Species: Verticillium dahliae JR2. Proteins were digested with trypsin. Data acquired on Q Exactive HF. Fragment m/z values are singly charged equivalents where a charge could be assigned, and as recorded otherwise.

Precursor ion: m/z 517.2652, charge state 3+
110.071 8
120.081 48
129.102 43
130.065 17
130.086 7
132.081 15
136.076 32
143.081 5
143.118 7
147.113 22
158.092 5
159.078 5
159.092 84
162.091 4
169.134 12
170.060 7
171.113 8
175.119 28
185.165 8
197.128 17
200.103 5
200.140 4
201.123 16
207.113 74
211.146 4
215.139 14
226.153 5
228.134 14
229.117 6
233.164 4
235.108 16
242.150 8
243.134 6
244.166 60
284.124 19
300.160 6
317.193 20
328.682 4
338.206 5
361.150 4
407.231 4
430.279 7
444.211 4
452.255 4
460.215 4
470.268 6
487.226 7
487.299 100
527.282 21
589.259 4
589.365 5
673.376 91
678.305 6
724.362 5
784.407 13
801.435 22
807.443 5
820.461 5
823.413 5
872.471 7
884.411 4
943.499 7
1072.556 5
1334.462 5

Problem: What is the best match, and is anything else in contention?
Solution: SFSGVEAAQWGLAAR
Probability correct: 99%

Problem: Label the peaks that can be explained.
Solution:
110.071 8 n/a
120.081 48 imm. F
129.102 43 n/a
130.065 17 n/a
130.086 7 n/a
132.081 15 n/a
136.076 32 n/a
143.081 5 internal AA
143.118 7 internal GL-CO
147.113 22 n/a
158.092 5 y1-NH3
159.078 5 n/a
159.092 84 imm. W
162.091 4 n/a
169.134 12 n/a
170.060 7 n/a
171.113 8 internal GL
175.119 28 y1
185.165 8 n/a
197.128 17 n/a
200.103 5 internal AQ
200.140 4 n/a
201.123 16 internal VE-CO
207.113 74 a2
211.146 4 n/a
215.139 14 n/a
226.153 5 n/a
228.134 14 n/a
229.117 6 internal VE
233.164 4 n/a
235.108 16 b2
242.150 8 internal GLA
243.134 6 n/a
244.166 60 n/a
284.124 19 n/a
300.160 6 n/a
317.193 20 y3
328.682 4 y6-NH3^2
338.206 5 n/a
361.150 4 b4-H2O
407.231 4 n/a
430.279 7 y4
444.211 4 n/a
452.255 4 n/a
460.215 4 b5-H2O
470.268 6 y5-NH3
487.226 7 n/a
487.299 100 y5
527.282 21 n/a
589.259 4 b6-H2O
589.365 5 n/a
673.376 91 y6
678.305 6 b7
724.362 5 n/a
784.407 13 y7-NH3
801.435 22 y7
807.443 5 n/a
820.461 5 n/a
823.413 5 n/a
872.471 7 y8
884.411 4 n/a
943.499 7 y9
1072.556 5 y10
1334.462 5 n/a